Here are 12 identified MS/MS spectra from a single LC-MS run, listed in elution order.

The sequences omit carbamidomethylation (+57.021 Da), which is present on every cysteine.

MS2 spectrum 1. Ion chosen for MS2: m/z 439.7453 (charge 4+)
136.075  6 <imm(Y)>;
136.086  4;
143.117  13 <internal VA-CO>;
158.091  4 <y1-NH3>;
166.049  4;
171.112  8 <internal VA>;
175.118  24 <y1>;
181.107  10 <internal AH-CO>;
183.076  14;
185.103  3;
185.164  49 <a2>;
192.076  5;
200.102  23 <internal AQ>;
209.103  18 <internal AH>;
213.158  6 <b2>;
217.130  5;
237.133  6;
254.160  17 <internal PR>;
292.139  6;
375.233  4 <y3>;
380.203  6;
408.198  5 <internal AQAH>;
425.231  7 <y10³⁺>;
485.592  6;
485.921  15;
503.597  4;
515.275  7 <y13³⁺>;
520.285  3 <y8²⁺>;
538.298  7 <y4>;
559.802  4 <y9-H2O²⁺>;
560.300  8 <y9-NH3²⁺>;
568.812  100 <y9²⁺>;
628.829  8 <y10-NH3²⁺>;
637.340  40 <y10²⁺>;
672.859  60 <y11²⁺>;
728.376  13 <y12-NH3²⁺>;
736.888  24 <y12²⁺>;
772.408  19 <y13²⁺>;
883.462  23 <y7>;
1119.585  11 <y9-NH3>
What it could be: {"LVAQAHPRPFTYSIR": "99%"}
Monoisotopic mass: 1754.9580 Da
Precursor error: -3.4 ppm
Protein: Peptidase M48 domain-containing protein (NITMOv2_1069, A0A0K2G986)
Observed mass: 1754.952 Da
Residues the ladder does not order: L1-V2, P9-T11, S13-I14

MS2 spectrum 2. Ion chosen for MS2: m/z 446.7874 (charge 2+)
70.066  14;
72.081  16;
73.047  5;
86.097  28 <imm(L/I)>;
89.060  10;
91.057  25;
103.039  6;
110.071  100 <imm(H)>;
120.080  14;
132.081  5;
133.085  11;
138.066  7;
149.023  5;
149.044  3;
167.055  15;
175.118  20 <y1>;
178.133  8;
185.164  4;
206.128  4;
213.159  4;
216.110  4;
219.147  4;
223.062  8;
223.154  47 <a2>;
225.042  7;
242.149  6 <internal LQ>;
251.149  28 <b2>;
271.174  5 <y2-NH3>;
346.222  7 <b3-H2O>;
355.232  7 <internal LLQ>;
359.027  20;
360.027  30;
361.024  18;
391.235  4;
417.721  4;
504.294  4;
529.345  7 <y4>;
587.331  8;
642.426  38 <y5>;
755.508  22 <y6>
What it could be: {"HLLQLLR": "98%"}
Monoisotopic mass: 891.5654 Da
Precursor error: -5.8 ppm
Protein: MoaD/ThiS family protein (NITMOv2_4344, A0A0K2GIE7)
Observed mass: 891.560 Da
Residues the ladder does not order: Q4-L6

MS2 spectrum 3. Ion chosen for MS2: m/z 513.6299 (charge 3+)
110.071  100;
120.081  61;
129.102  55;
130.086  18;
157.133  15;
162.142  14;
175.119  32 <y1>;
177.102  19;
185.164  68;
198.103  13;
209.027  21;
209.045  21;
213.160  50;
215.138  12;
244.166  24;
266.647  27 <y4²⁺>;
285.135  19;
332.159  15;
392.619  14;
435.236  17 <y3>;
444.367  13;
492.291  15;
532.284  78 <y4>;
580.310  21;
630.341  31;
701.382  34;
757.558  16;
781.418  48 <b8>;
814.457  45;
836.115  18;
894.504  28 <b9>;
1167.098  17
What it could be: {"VVRPSGQGLLPPYR": "90%"}
Monoisotopic mass: 1537.8729 Da
Precursor error: -3.3 ppm
Protein: Lipoprotein LPP20-like domain-containing protein (NITMOv2_3175, A0A0K2GFE9)
Observed mass: 1537.868 Da
Residues the ladder does not order: V1-G8, P12-Y13

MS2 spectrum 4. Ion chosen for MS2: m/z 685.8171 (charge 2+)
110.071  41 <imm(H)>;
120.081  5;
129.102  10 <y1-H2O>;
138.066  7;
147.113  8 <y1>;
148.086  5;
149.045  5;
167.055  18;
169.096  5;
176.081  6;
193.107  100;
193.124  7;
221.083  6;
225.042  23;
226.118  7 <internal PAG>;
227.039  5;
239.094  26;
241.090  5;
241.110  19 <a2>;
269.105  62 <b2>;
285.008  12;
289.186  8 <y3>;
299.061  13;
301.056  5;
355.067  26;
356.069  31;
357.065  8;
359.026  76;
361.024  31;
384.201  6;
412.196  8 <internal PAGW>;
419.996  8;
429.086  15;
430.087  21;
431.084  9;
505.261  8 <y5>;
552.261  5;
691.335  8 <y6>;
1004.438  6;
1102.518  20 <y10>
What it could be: {"HMPAGWWTDAAK": "90%"}
Monoisotopic mass: 1369.6237 Da
Precursor error: -3.0 ppm
Protein: Putative Cytochrome c (NITMOv2_0731, A0A0K2G980)
Observed mass: 1369.620 Da
Residues the ladder does not order: H1-M2, P3-W6, T8-D9

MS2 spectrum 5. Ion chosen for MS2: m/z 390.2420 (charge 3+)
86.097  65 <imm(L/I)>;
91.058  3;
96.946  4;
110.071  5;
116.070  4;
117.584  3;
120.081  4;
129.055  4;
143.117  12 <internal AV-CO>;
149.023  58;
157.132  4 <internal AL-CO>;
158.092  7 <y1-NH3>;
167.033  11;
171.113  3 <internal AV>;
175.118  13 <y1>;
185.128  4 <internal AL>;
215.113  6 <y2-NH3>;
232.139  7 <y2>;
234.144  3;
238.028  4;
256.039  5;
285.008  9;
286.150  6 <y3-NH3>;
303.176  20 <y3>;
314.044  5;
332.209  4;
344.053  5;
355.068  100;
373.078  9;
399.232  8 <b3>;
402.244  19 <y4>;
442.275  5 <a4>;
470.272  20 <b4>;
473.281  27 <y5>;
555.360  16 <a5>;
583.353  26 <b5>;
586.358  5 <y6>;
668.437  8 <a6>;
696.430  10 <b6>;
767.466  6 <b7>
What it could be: {"RLEALLAVAGR": "99%"}
Monoisotopic mass: 1167.7088 Da
Precursor error: -3.9 ppm
Protein: ATP-dependent protease subunit HslV (hslV, A0A0K2G6S8)
Observed mass: 1167.704 Da
Residues the ladder does not order: R1-E3

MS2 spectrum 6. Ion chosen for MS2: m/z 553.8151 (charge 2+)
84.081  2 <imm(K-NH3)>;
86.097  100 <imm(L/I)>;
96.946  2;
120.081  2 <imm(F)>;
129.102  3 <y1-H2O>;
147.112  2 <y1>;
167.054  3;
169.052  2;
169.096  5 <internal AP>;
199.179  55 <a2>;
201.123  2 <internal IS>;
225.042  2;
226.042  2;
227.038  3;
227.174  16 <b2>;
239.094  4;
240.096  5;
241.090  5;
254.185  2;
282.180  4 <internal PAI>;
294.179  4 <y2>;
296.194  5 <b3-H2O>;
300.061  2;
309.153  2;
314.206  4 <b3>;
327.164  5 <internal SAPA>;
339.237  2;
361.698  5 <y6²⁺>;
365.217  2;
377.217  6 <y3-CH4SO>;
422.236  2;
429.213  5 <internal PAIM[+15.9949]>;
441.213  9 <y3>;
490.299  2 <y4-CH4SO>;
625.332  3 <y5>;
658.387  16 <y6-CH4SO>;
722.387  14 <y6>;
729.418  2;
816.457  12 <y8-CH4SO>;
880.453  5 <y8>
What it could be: {"IISAPAIM[+15.9949]FK": "99%"}
Monoisotopic mass: 1105.6206 Da
Precursor error: -4.4 ppm
Protein: Putative regulatory protein FmdB zinc ribbon domain-containing protein (NITMOv2_2050, A0A0K2GD03)
Observed mass: 1105.616 Da
Residues the ladder does not order: A6-I7

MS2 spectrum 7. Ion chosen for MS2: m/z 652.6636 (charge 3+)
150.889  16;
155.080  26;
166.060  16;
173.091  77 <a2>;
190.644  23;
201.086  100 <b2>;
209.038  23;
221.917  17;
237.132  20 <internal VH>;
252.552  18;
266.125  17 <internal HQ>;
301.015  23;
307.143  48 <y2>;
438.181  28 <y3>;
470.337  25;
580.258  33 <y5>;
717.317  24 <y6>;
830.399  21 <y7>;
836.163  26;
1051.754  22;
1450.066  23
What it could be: {"AELTAVHQYLLHAAMCK": "90%"}
Monoisotopic mass: 1954.9757 Da
Precursor error: -3.4 ppm
Protein: Bacterioferritin (bfrA, A0A0K2G9N6)
Observed mass: 1954.969 Da
Residues the ladder does not order: A1-E2, L3-L10, C16-K17

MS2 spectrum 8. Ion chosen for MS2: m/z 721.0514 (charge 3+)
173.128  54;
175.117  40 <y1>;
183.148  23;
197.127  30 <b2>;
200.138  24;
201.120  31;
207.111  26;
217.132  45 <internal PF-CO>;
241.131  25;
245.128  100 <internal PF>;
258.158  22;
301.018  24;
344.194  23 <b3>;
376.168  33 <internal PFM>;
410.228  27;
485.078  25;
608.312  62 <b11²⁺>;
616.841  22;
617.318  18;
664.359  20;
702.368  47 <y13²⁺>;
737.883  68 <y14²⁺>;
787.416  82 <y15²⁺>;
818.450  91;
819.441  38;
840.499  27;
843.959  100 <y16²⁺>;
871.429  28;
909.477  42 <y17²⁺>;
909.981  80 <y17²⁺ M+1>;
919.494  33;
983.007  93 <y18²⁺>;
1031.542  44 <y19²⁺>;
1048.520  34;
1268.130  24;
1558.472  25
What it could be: {"VPFMLVAGDREVQSGTLSVR": "90%"}
Monoisotopic mass: 2160.1361 Da
Precursor error: -1.7 ppm
Protein: Threonine--tRNA ligase (thrS, A0A0K2G831)
Observed mass: 2160.132 Da
Residues the ladder does not order: G8-E11, V12-V19

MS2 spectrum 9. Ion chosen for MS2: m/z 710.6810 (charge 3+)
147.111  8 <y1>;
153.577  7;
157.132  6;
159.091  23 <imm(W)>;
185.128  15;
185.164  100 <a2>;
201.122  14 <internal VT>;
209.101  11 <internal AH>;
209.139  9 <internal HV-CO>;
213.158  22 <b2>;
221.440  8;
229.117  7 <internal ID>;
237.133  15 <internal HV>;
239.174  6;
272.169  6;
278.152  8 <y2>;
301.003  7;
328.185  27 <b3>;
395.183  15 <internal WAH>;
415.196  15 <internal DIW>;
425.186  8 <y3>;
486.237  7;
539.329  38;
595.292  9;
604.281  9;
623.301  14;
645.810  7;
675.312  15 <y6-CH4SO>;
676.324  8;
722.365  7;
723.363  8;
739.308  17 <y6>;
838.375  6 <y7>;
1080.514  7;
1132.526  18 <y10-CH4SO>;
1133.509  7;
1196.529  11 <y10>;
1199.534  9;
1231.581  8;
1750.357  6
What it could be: {"VIDIWAHVTEQVANEM[+15.9949]MK": "85%", "VIDIWAHVTEQVANEMM[+15.9949]K": "5%"}
Monoisotopic mass: 2129.0285 Da
Precursor error: -3.5 ppm
Protein: DNA-directed RNA polymerase subunit beta' (rpoC, A0A0K2G9J9)
Observed mass: 2129.021 Da
Residues the ladder does not order: V1-I2, I4-V8, T9-Q11, A13-E15

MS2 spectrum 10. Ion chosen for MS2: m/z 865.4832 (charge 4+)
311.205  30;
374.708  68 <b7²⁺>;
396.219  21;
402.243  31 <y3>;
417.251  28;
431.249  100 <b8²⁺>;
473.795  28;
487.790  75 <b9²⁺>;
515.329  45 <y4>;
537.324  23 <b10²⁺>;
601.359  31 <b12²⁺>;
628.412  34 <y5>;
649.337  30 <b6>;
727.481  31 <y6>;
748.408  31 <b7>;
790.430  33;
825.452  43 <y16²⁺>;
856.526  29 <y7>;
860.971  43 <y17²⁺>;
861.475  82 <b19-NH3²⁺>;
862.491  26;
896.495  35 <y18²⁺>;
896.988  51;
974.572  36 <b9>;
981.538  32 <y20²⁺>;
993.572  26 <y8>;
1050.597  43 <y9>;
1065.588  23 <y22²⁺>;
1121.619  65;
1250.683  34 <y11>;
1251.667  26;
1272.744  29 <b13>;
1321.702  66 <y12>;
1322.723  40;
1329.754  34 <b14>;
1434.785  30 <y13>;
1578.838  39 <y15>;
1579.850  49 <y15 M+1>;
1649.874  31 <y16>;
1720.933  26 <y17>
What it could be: {"SAQKPHVIIVAGAGPAGLAAAGSLAEAGHEVIILNR": "99%"}
Monoisotopic mass: 3457.9158 Da
Precursor error: -3.5 ppm
Protein: Putative Ferredoxin-NADP(+) reductase (NITMOv2_2087, A0A0K2GCC5)
Observed mass: 3457.904 Da
Residues the ladder does not order: S1-H6, A11-G12, P15-A16, G17-L18, G22-S23, E26-A27, L34-R36

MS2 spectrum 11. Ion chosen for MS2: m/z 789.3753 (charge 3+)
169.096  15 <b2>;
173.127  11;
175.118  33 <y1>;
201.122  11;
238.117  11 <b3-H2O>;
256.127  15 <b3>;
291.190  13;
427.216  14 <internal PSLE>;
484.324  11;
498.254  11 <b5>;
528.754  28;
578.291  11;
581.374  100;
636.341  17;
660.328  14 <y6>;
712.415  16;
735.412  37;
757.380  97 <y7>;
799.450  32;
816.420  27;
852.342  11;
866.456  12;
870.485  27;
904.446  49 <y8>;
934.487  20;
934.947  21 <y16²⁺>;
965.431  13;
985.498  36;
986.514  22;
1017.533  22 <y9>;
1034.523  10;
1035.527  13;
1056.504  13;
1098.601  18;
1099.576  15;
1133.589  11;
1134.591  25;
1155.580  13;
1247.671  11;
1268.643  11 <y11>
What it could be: {"APSLEPGEWMNHLFPPETSAR": "90%"}
Monoisotopic mass: 2365.1161 Da
Precursor error: -5.1 ppm
Protein: Regulator of SigK (NITMOv2_2458, A0A0K2GD38)
Observed mass: 2365.104 Da
Residues the ladder does not order: A1-P2, L4-E5, P6-M10, N11-H12, P16-A20

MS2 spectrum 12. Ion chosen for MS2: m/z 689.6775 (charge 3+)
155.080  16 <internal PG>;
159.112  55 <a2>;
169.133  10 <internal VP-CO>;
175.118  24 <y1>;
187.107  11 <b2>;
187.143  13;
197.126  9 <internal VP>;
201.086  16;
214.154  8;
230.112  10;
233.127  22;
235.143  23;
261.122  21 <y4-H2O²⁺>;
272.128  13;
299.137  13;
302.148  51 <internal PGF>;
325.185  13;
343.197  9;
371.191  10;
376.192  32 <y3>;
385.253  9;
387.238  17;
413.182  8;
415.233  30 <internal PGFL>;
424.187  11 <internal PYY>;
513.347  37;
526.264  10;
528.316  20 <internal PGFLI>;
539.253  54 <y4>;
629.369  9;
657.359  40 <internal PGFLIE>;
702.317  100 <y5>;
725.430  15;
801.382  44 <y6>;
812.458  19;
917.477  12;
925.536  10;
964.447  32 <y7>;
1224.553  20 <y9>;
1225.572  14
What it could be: {"SVPGFLIEPYYVYYSNR": "99%"}
Monoisotopic mass: 2066.0149 Da
Precursor error: -2.1 ppm
Protein: Alginate export domain-containing protein (NITMOv2_4425, A0A0K2GIM6)
Observed mass: 2066.011 Da
Residues the ladder does not order: S1-V2, P3-E8, P9-Y10, S15-N16
Likely interfering peptide: LTQIAEAVEALISPDPLRK, 3+, precursor 688.73. Ions: 343.197 (b3), 513.347 (y4), 725.430 (y6), 812.458 (y7), 925.536 (y8)

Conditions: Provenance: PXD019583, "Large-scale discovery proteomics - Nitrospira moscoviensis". The analysed material came from Nitrospira moscoviensis. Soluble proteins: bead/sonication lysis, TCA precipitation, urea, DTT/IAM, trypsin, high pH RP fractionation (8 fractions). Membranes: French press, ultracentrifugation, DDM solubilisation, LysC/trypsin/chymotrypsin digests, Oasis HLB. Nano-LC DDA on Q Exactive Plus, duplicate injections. The sample: run type: fraction series; strain: M-1; genome: NZ_CP011801.1; material: cells; medium: NOB mineral salts medium with nitrite; setting: membrane bioreactor, steady state; extract: soluble protein fraction, high pH reversed-phase fractionated; fraction: high pH fraction 7. Peptides were produced with trypsin as the protease.